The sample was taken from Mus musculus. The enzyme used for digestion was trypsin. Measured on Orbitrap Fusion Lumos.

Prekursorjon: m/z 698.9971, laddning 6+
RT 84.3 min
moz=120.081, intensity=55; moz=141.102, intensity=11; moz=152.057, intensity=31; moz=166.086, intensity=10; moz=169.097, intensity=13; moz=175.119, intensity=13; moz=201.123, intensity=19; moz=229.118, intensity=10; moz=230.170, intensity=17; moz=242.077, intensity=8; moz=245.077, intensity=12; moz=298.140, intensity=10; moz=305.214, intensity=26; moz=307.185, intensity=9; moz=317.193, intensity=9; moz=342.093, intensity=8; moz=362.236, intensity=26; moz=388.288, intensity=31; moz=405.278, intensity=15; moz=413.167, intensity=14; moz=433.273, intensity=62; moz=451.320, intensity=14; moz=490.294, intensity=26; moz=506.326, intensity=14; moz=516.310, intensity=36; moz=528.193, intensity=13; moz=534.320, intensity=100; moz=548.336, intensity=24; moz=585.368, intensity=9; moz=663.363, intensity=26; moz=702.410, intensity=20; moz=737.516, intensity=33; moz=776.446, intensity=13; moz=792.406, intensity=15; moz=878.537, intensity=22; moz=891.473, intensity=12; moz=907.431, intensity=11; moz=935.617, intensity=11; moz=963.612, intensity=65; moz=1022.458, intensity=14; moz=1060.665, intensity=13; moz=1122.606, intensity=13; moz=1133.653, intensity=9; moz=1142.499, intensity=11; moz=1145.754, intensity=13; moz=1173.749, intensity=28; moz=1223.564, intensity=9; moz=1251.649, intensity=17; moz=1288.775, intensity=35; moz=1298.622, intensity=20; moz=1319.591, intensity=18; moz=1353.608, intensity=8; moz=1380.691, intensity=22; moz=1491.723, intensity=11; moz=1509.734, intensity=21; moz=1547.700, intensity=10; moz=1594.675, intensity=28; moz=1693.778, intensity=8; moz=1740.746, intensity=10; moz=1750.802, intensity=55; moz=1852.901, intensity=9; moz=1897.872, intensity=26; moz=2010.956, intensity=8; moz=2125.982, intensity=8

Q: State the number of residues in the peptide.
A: It contains 29 residues.

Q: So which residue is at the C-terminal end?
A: R, that is, arginine.

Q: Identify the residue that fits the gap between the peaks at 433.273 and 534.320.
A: Gap of 101.047 observed, consistent with residue mass 101.048 for threonine (T).

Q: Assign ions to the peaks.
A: 175.119 (y1 +R), 317.193 (y3 +AA), 878.537 (y5 +K(tmtpro)E), 1122.606 (y7 +ED), 1251.649 (y8 +E), 1380.691 (y9 +E), 1509.734 (y10 +E), 362.236 (b1 +(tmtpro)-G), 433.273 (b2 +A), 534.320 (b3 +T), 702.410 (b5 +PA), 1852.901 (b12), 1491.723 (y10-H2O), 1693.778 (y12-H3PO4), 1750.802 (y13-H3PO4), 1897.872 (y14-H3PO4), 2010.956 (y15-H3PO4), 2125.982 (y16-H3PO4), 516.310 (b3-H2O), 405.278 (a2), 506.326 (a3), 141.102 (PA-CO internal), 169.097 (PA internal), 201.123 (DI-CO internal), 229.118 (DI internal), 245.077 (ED internal), 298.140 (PAE internal), 413.167 (PAED internal), 528.193 (PAEDD internal), 548.336 (DK(tmtpro) internal), 663.363 (DK(tmtpro)D internal), 776.446 (DK(tmtpro)DI internal), 792.406 (DEDK(tmtpro) internal), 120.081 (imm F), 305.214 (intact tag)

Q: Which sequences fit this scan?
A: (tmtpro)-GATPAEDDEDK(tmtpro)DIDLFGS(ph)DEEEEDK(tmtpro)EAAR
How sure: very strong, 99%